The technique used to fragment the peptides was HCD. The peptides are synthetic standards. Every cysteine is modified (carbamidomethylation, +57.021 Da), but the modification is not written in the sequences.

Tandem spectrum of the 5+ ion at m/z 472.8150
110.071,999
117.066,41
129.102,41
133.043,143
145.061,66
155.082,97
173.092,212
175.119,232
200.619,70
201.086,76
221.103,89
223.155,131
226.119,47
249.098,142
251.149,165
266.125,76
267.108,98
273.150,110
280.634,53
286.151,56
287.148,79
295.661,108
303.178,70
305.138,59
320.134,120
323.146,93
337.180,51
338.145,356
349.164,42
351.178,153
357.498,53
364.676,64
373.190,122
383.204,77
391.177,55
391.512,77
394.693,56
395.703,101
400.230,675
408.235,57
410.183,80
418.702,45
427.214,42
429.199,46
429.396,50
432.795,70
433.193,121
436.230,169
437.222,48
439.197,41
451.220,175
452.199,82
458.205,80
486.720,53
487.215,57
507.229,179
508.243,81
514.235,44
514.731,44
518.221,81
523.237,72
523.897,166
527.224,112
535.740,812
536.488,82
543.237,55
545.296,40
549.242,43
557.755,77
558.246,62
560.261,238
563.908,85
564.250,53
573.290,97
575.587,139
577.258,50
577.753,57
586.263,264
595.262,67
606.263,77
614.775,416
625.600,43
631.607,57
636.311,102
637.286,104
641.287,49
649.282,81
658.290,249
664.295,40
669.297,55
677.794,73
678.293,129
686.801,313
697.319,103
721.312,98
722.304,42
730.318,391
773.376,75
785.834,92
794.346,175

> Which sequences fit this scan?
{"AEHLGQHQSGSGTGCRHCPQR": 0.99}

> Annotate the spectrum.
mz,ion
175.119,y1 +R
303.178,y2 +Q
400.230,y3 +P
200.619,y3^2
560.261,y4 +C
280.634,y4^2
697.319,y5 +H
349.164,y5^2
427.214,y6^2 +R
507.229,y7^2 +C
535.740,y8^2 +G
357.498,y8^3
586.263,y9^2 +T
391.177,y9^3
614.775,y10^2 +G
410.183,y10^3
658.290,y11^2 +S
439.197,y11^3
686.801,y12^2 +G
458.205,y12^3
730.318,y13^2 +S
487.215,y13^3
794.346,y14^2 +Q
575.587,y15^3 +H
637.286,y17^3 +GQ
201.086,b2 +AE
338.145,b3 +H
226.119,b4^2 +L
636.311,b6 +GQ
773.376,b7 +H
451.220,b8^2 +Q
286.151,y2-NH3
383.204,y3-NH3
543.237,y4-NH3
418.702,y6-NH3^2
527.224,y8-NH3^2
577.258,y9-H2O^2
577.753,y9-NH3^2
606.263,y10-NH3^2
649.282,y11-H2O^2
677.794,y12-H2O^2
678.293,y12-NH3^2
721.312,y13-H2O^2
785.834,y14-NH3^2
320.134,b3-H2O
514.235,b10-H2O^2
514.731,b10-NH3^2
557.755,b11-H2O^2
558.246,b11-NH3^2
173.092,a2
117.066,SG-CO internal
145.061,SG internal
223.155,HL-CO internal
249.098,EH-H2O internal
251.149,HL internal
266.125,QH internal
267.108,EH internal
323.146,GQH internal
436.230,HLGQ internal
110.071,H immonium
133.043,C(cam) immonium
391.512,y9^3 13C